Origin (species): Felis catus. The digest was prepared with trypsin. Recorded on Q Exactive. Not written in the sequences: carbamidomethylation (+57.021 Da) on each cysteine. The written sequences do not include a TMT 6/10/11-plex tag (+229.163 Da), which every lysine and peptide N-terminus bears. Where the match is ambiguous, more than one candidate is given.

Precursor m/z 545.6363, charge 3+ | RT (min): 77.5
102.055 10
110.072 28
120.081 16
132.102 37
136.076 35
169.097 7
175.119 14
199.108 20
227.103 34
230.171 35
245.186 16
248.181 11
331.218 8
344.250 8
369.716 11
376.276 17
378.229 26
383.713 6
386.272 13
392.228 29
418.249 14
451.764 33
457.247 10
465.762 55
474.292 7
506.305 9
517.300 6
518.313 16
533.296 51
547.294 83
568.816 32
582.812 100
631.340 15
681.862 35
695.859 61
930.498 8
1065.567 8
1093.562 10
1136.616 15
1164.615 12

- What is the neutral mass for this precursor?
  Result 1633.887 Da; calc: (m/z − 1.00728) × 3.

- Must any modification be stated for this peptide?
  No, nothing to report.

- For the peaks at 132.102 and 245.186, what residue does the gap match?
  The step is 113.084; leucine or isoleucine (L/I) has residue mass 113.084 and matches it.

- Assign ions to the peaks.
  - y1+ +L, 132.10
- y2+ +L, 245.19
- b1+ +R, 386.27
- b4++ +HPY, 392.23
- b5++ +F, 465.76
- b6++ +Y, 547.29
- b7+ +A, 1164.62
- b7++, 582.81
- b8++ +P, 631.34
- b9++ +E, 695.86
- b2-NH3+, 506.31
- b4-NH3++, 383.71
- b5-NH3++, 457.25
- a7+, 1136.62
- internal AP, 169.10
- internal PE-CO, 199.11
- internal PE, 227.10
- Imm-E, 102.06
- Imm-H, 110.07
- Imm-F, 120.08
- Imm-Y, 136.08
- intact tag, 230.17

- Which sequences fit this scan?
  RHPYFYAPELL
Reliability: almost certain, 99%

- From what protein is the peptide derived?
  Albumin (ALB, P49064), residues 169 to 179; number of other genes with the same peptide: 2.

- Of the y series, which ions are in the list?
  y1 and y2.

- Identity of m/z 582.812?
  The signal at m/z 582.812 corresponds to b7++, namely the first 7 residues (RHPYFYA), charge 2+.

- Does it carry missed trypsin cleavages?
  The number of missed sites is 1: after R1.